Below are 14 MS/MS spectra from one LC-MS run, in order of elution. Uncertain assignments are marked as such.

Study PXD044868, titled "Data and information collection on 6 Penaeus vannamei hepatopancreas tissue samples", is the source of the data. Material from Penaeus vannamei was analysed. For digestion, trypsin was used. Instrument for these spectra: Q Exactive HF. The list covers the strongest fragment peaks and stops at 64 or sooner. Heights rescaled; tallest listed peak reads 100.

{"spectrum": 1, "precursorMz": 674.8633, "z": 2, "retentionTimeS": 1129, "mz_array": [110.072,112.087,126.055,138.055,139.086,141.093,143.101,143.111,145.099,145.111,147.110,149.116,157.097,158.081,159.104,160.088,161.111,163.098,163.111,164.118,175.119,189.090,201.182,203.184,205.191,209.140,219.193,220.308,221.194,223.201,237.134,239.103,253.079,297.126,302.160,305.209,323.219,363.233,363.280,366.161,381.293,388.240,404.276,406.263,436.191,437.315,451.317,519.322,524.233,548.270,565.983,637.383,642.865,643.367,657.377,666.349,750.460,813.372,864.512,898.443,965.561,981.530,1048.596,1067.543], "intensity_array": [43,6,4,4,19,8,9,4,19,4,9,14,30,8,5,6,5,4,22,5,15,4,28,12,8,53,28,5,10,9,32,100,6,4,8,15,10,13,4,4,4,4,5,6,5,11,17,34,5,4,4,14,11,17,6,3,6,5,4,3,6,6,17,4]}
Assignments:
  451.317 y1 +K[iTRAQ8plex]
  637.383 y3 +GE
  750.460 y4 +L
  864.512 y5 +N
  965.561 y6 +T
  237.134 b2 +HV
  1048.596 y7-CH4SO
  366.161 b3-H2O
  209.140 a2
  642.865 precursor-CH4SO 2+
  666.349 precursor-NH3 2+
  110.072 imm(H)
  643.367 precursor-CH4SO 2+ isotope
Putative peptide: HVM[Oxidation]TNLGEK[iTRAQ8plex] (confidence 90%)
Molecular formula: C50[13C]7H97N16[15N]O18S
Observed mass: 1347.712 Da
Residues whose order the peaks leave open: H1-V2, G7-E8

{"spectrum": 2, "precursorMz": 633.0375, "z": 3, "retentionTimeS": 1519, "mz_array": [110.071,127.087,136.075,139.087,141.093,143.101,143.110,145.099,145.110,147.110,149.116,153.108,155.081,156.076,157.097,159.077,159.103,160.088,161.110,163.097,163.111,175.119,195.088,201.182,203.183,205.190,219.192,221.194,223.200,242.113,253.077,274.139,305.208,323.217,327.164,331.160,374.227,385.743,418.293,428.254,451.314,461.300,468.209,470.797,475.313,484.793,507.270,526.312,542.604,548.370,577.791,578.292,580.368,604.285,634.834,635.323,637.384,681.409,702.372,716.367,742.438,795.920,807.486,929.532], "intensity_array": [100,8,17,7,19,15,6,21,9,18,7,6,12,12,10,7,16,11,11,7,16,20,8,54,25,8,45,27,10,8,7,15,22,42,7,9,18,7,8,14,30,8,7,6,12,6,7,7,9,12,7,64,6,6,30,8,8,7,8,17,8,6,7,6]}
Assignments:
  451.314 y1 +K[iTRAQ8plex]
  580.368 y2 +E
  681.409 y3 +T
  929.532 y5 +TF
  428.254 b5 2+
  484.793 b6 2+ +L
  526.312 b7-H2O 2+
  110.071 imm(H)
Putative peptide: VK[iTRAQ8plex]EHGLTFTEK[iTRAQ8plex] (confidence 60%) or anything else (confidence 40%)
Observed mass: 1896.091 Da

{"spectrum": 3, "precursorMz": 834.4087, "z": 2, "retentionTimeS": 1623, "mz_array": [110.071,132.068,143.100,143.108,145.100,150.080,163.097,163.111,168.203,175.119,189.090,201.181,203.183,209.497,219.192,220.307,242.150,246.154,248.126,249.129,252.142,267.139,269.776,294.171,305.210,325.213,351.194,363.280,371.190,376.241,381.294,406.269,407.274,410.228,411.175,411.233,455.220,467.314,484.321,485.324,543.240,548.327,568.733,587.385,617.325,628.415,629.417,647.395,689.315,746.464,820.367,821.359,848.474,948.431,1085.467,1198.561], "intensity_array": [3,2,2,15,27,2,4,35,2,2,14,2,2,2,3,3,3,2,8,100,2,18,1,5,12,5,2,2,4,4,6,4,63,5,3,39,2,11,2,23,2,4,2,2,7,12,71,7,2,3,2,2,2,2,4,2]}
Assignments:
  175.119 y1 +R
  246.154 y2 +A
  689.315 y6
  820.367 y7 +M
  948.431 y8 +Q
  1085.467 y9 +H
  543.240 y9 2+
  1198.561 y10 +L
  242.150 b2 +IQ
  371.190 b3 +E
  848.474 b7
  110.071 imm(H)
Putative peptide: IQEVLHQMGQEEAR (confidence 85%) or anything else (confidence 15%)
Molecular formula: C69H114N22O24S
Species: Penaeus vannamei
Observed mass: 1666.803 Da
Residues whose order the peaks leave open: I1-Q2, G9-E12

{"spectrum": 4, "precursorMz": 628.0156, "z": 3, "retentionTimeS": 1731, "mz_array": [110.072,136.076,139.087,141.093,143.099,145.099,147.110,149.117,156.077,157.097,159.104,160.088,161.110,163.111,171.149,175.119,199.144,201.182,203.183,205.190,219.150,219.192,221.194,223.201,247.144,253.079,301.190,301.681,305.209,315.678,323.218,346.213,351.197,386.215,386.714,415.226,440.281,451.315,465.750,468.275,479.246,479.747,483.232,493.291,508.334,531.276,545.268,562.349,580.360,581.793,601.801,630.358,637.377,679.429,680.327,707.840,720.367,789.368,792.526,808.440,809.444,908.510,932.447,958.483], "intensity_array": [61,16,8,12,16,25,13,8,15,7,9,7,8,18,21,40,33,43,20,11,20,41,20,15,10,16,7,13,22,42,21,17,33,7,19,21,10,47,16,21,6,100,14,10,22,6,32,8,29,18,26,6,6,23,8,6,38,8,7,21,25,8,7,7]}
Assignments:
  451.315 y1 +K[iTRAQ8plex]
  580.360 y2 +E
  679.429 y3 +V
  493.291 b2 +[iTRAQ8plex]-ST
  630.358 b3 +H
  315.678 b3 2+
  351.197 b4 2+ +A
  386.714 b5 2+ +A
  415.226 b6 2+ +G
  958.483 b7 +E
  479.747 b7 2+
  545.268 b8 2+ +M
  601.801 b9 2+ +L
  562.349 y2-H2O
  110.072 imm(H)
  305.209 intact tag
Putative peptide: [iTRAQ8plex]-STHAAGEMLVEK[iTRAQ8plex] at M+1 (confidence 99%)
Molecular formula: C67[13C]14H137N21[15N]2O25S
Species: Penaeus vannamei
Observed mass: 1881.025 Da (M+1 peak)
Residues whose order the peaks leave open: S1-T2

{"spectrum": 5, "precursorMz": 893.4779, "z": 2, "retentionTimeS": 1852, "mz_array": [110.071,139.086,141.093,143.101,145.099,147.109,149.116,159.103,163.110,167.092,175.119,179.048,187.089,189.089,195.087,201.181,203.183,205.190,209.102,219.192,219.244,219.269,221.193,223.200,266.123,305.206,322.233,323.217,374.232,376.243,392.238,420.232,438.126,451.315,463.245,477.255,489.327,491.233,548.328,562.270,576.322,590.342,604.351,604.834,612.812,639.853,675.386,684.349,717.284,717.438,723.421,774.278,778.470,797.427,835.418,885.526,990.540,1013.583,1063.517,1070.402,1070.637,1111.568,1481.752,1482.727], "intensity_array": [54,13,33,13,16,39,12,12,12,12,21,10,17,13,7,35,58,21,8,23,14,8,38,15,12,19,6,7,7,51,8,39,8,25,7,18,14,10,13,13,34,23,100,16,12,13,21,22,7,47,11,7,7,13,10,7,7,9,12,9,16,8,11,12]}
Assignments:
  451.315 y1 +K[iTRAQ8plex]
  723.421 y5
  1111.568 y8 +C[Carbamidomethyl]ID
  420.232 b1 +[iTRAQ8plex]-D
  477.255 b2 +G
  576.322 b3 +V
  675.386 b4 +V
  835.418 b5 +C[Carbamidomethyl]
  1063.517 b7 +ID
  392.238 a1
  548.328 a3
  305.206 intact tag
Putative peptide: [iTRAQ8plex]-DGVVC[Carbamidomethyl]IDGTGGK[iTRAQ8plex] (confidence 99%)
Molecular formula: C61[13C]14H128N20[15N]2O25S
Observed mass: 1784.941 Da
Residues whose order the peaks leave open: I6-D7, G8-G11

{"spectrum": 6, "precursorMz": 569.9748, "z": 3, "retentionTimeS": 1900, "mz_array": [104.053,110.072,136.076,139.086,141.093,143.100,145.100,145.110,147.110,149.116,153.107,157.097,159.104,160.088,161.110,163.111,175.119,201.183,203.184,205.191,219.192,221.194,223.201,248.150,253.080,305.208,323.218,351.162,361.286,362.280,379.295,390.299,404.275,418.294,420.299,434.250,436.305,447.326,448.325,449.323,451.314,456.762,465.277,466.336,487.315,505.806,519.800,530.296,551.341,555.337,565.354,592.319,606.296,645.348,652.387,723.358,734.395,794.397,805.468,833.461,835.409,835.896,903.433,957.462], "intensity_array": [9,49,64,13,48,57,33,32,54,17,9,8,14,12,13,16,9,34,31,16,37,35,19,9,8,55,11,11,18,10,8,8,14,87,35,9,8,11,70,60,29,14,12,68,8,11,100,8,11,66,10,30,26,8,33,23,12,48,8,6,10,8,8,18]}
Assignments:
  451.314 y1 +K[iTRAQ8plex]
  565.354 y2 +N
  652.387 y3 +S
  592.319 b3 +[iTRAQ8plex]-TAN[Deamidated]
  723.358 b4 +M
  794.397 b5 +A
  957.462 b6 +Y
  104.053 imm(M)
  136.076 imm(Y)
  305.208 intact tag
Putative peptide: [iTRAQ8plex]-TAN[Deamidated]MAYVSNK[iTRAQ8plex] (confidence 80%) or anything else (confidence 20%)
Observed mass: 1706.903 Da

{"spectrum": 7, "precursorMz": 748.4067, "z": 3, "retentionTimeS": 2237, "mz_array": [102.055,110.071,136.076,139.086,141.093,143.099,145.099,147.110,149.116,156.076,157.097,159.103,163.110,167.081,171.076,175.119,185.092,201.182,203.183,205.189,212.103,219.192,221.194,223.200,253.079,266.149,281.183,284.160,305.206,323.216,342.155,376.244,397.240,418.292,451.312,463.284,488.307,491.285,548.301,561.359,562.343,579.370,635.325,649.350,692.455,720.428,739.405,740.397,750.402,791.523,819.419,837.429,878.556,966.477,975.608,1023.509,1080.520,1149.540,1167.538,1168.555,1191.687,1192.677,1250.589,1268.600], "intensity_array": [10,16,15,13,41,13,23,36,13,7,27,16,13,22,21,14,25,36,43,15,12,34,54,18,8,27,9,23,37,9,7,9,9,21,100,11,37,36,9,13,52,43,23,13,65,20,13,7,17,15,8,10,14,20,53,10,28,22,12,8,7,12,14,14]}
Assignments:
  451.312 y1 +K[iTRAQ8plex]
  579.370 y2 +Q
  692.455 y3 +L
  791.523 y4 +V
  878.556 y5 +S
  975.608 y6 +P
  488.307 y6 2+
  491.285 b1 +[iTRAQ8plex]-W
  548.301 b2 +G
  649.350 b3 +T
  750.402 b4 +T
  837.429 b5 +S
  966.477 b6 +E
  1023.509 b7 +G
  1080.520 b8 +G
  1167.538 b9 +S
  1268.600 b10 +T
  561.359 y2-H2O
  562.343 y2-NH3
  819.419 b5-H2O
  1149.540 b9-H2O
  1250.589 b10-H2O
  463.284 a1
  157.097 int PS-CO
  167.081 int PS-H2O
  185.092 int PS
  266.149 int PSV-H2O
  284.160 int PSV
  397.240 int PSVL
  102.055 imm(E)
Putative peptide: [iTRAQ8plex]-WGTTSEGGSTPSVLQK[iTRAQ8plex] (confidence 99%)
Molecular formula: C84[13C]14H159N25[15N]2O32
Observed mass: 2242.198 Da
Residues whose order the peaks leave open: none

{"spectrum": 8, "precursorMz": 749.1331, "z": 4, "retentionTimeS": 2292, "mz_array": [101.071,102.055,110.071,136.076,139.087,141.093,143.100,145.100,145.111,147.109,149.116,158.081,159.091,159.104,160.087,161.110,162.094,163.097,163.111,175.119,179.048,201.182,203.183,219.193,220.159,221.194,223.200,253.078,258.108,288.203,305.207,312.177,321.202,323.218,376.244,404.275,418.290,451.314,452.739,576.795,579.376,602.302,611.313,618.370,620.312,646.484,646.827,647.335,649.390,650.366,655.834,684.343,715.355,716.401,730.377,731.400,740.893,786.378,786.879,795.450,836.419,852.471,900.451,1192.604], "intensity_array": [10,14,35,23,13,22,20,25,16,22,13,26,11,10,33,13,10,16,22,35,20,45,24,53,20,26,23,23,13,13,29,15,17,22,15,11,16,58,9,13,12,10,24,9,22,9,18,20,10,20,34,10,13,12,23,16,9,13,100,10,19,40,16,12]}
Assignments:
  451.314 y1 +K[iTRAQ8plex]
  579.376 y2 +Q
  795.450 y4 +SE
  852.471 y5 +G
  452.739 b5 2+
  576.795 b7 2+ +FT
  620.312 b8 2+ +S
  655.834 b9 2+ +A
  786.879 b11 2+ +FD
  836.419 b12 2+ +V
  900.451 b13 2+ +Q
  611.313 b8-H2O 2+
  646.827 b9-H2O 2+
  647.335 b9-NH3 2+
  101.071 imm(Q)
  102.055 imm(E)
Putative peptide: [iTRAQ8plex]-RGEEQFTSAFDVQENVGSEQK[iTRAQ8plex] (confidence 99%)
Molecular formula: C114[13C]14H201N35[15N]2O45
Species: Penaeus vannamei
Observed mass: 2992.503 Da
Residues whose order the peaks leave open: R1-Q5, F6-T7, F10-D11, E14-V16, S18-E19

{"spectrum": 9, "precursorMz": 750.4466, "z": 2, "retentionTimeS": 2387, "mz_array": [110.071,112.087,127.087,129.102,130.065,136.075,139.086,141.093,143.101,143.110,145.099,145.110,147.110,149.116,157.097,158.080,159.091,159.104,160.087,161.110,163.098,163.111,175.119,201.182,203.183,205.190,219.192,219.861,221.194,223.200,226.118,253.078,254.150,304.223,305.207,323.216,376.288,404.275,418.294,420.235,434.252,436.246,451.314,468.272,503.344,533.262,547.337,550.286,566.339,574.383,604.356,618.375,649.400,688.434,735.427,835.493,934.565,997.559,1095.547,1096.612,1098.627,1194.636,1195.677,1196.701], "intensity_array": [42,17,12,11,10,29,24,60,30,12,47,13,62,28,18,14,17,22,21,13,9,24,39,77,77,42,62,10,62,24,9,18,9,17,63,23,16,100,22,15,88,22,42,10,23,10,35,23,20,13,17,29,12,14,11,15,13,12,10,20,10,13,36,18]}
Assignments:
  566.339 y2 +K[iTRAQ8plex]D
  997.559 y6
  1096.612 y7 +V
  404.275 b1 +[iTRAQ8plex]-V
  503.344 b2 +V
  574.383 b3 +A
  688.434 b4 +N
  835.493 b5 +F
  934.565 b6 +V
  376.288 a1
Putative peptide: [iTRAQ8plex]-VVANFVK[iTRAQ8plex]D (confidence 75%) or anything else (confidence 25%)
Observed mass: 1498.879 Da

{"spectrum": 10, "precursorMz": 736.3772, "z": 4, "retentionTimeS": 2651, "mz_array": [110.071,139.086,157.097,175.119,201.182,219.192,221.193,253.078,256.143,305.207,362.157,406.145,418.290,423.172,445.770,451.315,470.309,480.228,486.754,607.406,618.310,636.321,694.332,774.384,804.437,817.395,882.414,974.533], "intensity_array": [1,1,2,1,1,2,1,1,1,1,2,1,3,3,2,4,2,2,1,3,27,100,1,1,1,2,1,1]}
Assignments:
  451.315 y1 +K[iTRAQ8plex]
  607.406 y3 +GV
  445.770 y5 2+ +PW
  486.754 b6 2+
  817.395 b12 2+
  694.332 b10-H2O 2+
  110.071 imm(H)
Putative peptide: [iTRAQ8plex]-ESISHNMQSSLDEATDPWGVK[iTRAQ8plex] at M+3 (confidence 85%) or anything else (confidence 15%)
Molecular formula: C112[13C]14H199N33[15N]2O43S
Species: Penaeus vannamei
Observed mass: 2941.480 Da (M+3 peak)
Residues whose order the peaks leave open: E1-N6, M7-D12, E13-D16, P17-W18, G19-V20

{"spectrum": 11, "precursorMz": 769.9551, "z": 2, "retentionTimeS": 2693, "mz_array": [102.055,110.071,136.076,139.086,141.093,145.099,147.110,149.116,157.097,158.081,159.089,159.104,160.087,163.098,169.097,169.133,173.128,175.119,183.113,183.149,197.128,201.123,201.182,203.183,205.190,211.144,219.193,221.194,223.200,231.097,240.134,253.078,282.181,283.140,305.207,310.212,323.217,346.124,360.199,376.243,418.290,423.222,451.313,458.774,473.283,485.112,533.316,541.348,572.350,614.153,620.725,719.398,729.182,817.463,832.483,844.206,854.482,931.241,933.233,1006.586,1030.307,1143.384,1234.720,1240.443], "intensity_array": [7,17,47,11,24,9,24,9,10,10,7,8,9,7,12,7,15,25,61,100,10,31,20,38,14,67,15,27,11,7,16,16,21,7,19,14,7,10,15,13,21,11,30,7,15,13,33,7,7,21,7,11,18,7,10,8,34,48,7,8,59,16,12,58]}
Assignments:
  451.313 y1 +K[iTRAQ8plex]
  1006.586 y5
  418.290 b1 +[iTRAQ8plex]-L
  533.316 b2 +D
  719.398 b3 +W
  832.483 b4 +I
  159.089 imm(W)
  305.207 intact tag
Putative peptide: [iTRAQ8plex]-LDWIQQK[iTRAQ8plex] (confidence 60%) or anything else (confidence 40%)
Observed mass: 1537.896 Da

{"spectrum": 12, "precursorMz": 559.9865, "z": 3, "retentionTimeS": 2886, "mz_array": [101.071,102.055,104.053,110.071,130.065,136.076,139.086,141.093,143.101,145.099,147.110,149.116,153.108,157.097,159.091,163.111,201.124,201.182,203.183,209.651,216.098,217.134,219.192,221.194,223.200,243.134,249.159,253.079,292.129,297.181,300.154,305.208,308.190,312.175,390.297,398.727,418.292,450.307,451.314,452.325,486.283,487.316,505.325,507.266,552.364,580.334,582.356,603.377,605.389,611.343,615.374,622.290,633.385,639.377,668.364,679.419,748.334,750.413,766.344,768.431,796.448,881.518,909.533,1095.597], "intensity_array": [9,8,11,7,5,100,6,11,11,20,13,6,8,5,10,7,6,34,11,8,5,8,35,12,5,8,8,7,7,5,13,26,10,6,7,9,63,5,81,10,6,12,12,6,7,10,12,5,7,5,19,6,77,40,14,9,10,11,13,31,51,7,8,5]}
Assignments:
  451.314 y1 +K[iTRAQ8plex]
  582.356 y2 +M
  639.377 y3 +G
  768.431 y4 +E
  881.518 y5 +L
  418.292 b1 +[iTRAQ8plex]-L
  505.325 b2 +S
  633.385 b3 +Q
  796.448 b4 +Y
  909.533 b5 +L
  1095.597 b7 +EG
  750.413 y4-H2O
  487.316 b2-H2O
  615.374 b3-H2O
  390.297 a1
  605.389 a3
  216.098 int SQ
  243.134 int LE
  292.129 int QY
  300.154 int LEG
  101.071 imm(Q)
  102.055 imm(E)
  104.053 imm(M)
  136.076 imm(Y)
Putative peptide: [iTRAQ8plex]-LSQYLEGMK[iTRAQ8plex] at M+1 (confidence 99%)
Molecular formula: C61[13C]14H125N17[15N]2O21S
Species: Penaeus vannamei
Observed mass: 1676.938 Da (M+1 peak)
Residues whose order the peaks leave open: none

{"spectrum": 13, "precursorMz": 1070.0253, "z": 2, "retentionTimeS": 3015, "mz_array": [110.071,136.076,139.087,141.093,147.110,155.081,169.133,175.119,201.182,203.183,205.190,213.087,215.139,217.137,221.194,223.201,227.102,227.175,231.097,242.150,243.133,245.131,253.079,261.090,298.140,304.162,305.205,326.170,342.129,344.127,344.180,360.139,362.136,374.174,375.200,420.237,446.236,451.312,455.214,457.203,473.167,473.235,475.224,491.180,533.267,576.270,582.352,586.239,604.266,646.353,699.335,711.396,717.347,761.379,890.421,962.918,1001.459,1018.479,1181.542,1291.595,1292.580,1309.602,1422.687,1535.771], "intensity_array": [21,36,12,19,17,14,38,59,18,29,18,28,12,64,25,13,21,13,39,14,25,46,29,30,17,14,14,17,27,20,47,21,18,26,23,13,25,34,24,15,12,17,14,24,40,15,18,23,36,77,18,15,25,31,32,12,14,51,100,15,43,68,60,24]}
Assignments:
  175.119 y1 +R
  304.162 y2 +E
  375.200 y3 +A
  446.236 y4 +A
  533.267 y5 +S
  646.353 y6 +L
  761.379 y7 +D
  890.421 y8 +E
  1018.479 y9 +Q
  1181.542 y10 +Y
  1309.602 y11 +Q
  1422.687 y12 +L
  1535.771 y13 +L
  245.131 b2 +IM
  374.174 b3 +E
  475.224 b4 +T
  604.266 b5 +E
  717.347 b6 +L
  1001.459 y9-NH3
  1291.595 y11-H2O
  1292.580 y11-NH3
  699.335 b6-H2O
  217.137 a2
  576.270 a5
  213.087 int ET-H2O
  215.139 int EL-CO
  227.175 int LL
  231.097 int ET
  242.150 int LQ
  243.133 int EL
  261.090 int ME
  326.170 int TEL-H2O
  342.129 int ETE-H2O
  344.127 int MET-H2O
  344.180 int TEL
  360.139 int ETE
  362.136 int MET
  491.180 int METE
  136.076 imm(Y)
Putative peptide: IMETELLQYQEDLSAAER (confidence 99%)
Molecular formula: C91H147N23O34S
Species: Penaeus vannamei
Observed mass: 2138.036 Da
Residues whose order the peaks leave open: I1-M2

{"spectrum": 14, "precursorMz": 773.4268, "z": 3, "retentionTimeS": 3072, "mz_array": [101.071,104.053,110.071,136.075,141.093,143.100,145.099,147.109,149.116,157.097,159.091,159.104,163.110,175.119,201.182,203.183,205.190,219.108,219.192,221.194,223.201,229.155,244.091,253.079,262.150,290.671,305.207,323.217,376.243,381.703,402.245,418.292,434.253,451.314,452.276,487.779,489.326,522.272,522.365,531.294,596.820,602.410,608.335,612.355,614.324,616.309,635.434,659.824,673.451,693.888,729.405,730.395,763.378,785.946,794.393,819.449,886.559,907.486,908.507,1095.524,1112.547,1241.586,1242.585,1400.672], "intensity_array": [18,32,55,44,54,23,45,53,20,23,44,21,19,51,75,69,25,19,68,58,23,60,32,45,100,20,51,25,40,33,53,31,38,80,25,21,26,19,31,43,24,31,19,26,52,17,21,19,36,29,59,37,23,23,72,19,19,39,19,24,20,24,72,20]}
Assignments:
  451.314 y1 +K[iTRAQ8plex]
  635.434 y3 +LA
  381.703 b4 2+
  487.779 b6 2+ +IV
  531.294 b7 2+ +S
  596.820 b8 2+ +M
  763.378 b11 2+ +FAN[Deamidated]
  104.053 imm(M)
Putative peptide: [iTRAQ8plex]-REGDIVSMFAN[Deamidated]SALAK[iTRAQ8plex] (confidence 65%) or anything else (confidence 35%)
Observed mass: 2317.259 Da